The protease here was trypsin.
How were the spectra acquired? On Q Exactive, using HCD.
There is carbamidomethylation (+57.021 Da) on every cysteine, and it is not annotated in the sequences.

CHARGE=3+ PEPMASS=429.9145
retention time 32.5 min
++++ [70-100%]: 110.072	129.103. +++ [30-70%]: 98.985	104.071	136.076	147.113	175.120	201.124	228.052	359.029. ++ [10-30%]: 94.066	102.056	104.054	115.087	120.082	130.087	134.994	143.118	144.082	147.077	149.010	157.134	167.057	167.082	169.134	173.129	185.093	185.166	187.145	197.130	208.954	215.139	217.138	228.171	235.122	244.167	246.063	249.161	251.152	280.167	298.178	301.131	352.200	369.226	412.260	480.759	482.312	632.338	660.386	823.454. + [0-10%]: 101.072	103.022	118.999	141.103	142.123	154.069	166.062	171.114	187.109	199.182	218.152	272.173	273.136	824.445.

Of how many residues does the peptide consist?
Its length is 10 residues.

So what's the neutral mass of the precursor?
The value is 1286.722 Da, the product of (m/z − 1.00728) and 3.

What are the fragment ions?
m/z 175.120: y1
m/z 272.173: y2
m/z 369.226: y3
m/z 660.386: y5
m/z 823.454: y6
m/z 480.759: y7++
m/z 215.139: b2
m/z 352.200: y3-NH3
m/z 197.130: b2-H2O
m/z 187.145: a2
m/z 110.072: Imm-H
m/z 136.076: Imm-Y

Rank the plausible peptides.
LTIHYYKPPR, 0.99